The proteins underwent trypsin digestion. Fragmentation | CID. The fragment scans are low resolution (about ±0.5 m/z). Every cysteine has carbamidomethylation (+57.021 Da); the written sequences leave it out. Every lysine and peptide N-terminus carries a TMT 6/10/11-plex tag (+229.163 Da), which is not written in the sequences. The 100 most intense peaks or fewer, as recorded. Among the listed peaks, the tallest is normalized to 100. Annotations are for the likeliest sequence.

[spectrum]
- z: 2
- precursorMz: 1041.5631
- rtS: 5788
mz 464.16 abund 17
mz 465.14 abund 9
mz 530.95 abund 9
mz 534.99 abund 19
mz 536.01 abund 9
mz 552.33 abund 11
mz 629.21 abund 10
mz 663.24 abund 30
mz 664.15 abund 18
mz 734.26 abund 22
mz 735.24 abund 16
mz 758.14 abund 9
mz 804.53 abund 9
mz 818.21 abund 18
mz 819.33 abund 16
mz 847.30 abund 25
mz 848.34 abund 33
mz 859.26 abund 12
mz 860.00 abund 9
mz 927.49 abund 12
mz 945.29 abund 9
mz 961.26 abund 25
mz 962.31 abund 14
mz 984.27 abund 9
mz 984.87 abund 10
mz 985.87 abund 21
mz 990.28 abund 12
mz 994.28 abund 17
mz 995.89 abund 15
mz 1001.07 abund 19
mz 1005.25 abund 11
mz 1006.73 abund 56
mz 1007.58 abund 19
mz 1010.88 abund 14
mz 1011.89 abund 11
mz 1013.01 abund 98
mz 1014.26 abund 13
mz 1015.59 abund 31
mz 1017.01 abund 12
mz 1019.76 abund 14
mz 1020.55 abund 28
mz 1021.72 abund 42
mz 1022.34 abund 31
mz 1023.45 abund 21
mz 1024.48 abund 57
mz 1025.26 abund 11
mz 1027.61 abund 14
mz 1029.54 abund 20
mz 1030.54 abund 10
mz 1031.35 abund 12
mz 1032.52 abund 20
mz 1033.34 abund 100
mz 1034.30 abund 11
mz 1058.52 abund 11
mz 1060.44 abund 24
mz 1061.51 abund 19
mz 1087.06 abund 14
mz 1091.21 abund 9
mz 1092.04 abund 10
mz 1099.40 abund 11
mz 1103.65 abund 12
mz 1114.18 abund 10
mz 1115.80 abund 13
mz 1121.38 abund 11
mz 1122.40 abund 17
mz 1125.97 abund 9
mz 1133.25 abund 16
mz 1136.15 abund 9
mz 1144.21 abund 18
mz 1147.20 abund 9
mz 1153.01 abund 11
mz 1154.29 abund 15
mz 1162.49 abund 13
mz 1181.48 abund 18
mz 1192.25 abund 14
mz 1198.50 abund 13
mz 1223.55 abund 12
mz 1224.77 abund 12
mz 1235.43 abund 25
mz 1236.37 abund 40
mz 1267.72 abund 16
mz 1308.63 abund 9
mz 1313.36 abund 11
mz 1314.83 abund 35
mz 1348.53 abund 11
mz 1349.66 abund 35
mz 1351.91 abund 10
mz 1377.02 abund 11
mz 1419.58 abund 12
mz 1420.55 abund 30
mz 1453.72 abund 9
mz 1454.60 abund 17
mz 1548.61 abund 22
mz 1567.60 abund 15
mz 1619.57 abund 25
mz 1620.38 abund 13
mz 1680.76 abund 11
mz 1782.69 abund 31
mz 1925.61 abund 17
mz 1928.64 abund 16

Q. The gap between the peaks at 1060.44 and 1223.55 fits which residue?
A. The interval measures 163.11 and matches tyrosine (Y), residue mass 163.06.

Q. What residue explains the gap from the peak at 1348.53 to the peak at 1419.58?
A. Here the gap is 71.05, a match for alanine (A) with its residue mass of 71.04.

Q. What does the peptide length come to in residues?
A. Residues: 16.

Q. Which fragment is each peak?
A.
  629.21 y5
  758.14 y6 +E
  859.26 y7 +T
  1022.34 y8 +Y
  1121.38 y9 +V
  1235.43 y10 +N
  1348.53 y11 +L
  1419.58 y12 +A
  464.16 b2 +AY
  663.24 b4 +AQ
  734.26 b5 +A
  847.30 b6 +L
  961.26 b7 +N
  1060.44 b8 +V
  1223.55 b9 +Y
  1453.72 b11 +TE
  1548.61 b12-H2O
  1032.52 precursor-H2O++
  1033.34 precursor-NH3++
  962.31 b7 iso1
  1023.45 y8 iso1
  1061.51 b8 iso1

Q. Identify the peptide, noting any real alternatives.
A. AYAQALNVYTELLNNR [99%]

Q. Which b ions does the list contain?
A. b2, b4, b5, b6, b7, b8, b9 and b11.

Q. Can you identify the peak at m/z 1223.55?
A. The ion at m/z 1223.55 is b9, corresponding to the first 9 residues (AYAQALNVY), charge 1+.